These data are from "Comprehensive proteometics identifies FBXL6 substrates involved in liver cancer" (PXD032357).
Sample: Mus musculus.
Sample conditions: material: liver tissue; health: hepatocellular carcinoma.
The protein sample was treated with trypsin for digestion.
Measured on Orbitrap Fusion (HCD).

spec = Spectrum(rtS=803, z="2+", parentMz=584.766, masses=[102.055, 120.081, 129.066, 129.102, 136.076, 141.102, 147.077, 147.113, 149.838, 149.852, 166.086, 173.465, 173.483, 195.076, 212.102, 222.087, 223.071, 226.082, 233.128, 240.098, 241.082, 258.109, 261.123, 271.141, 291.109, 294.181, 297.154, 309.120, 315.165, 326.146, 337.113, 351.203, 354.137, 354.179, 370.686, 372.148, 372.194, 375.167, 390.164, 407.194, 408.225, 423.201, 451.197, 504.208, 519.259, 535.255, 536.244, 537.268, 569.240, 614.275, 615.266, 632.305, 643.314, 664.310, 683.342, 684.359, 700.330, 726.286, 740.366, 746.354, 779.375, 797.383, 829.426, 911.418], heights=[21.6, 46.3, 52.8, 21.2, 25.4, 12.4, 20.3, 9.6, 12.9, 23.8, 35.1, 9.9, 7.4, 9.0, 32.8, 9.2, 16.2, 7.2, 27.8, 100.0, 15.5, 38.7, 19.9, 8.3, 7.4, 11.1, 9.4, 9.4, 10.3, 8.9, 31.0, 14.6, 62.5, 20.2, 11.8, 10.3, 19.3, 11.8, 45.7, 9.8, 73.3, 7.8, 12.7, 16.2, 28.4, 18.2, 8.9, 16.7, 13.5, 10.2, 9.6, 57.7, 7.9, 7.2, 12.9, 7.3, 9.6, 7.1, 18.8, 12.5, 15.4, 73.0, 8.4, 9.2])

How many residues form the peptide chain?
8 amino acid residues.

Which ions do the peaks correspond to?
- 102.055: a(1)
- 120.081: F immonium
- 136.076: Y immonium
- 166.086: y(1)
- 212.102: int(NP)
- 233.128: int(PY-CO)
- 240.098: b(2)-H2O
- 241.082: b(2)-NH3
- 258.109: b(2)
- 261.123: int(PY)
- 354.137: b(3)-H2O
- 372.148: b(3)
- 375.167: int(NPY)
- 390.164: int(PYE)
- 408.225: y(2)
- 451.197: b(4)-H2O
- 504.208: int(NPYE)
- 519.259: y(3)-H2O
- 535.255: int(YEK[+114.0429])
- 537.268: y(3)
- 632.305: int(PYEK[+114.0429])
- 700.330: y(4)
- 779.375: y(5)-H2O
- 797.383: y(5)
- 911.418: y(6)

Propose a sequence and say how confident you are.
- EQNPYEK[+114.0429]F: 0.99

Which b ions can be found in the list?
b2 and b3.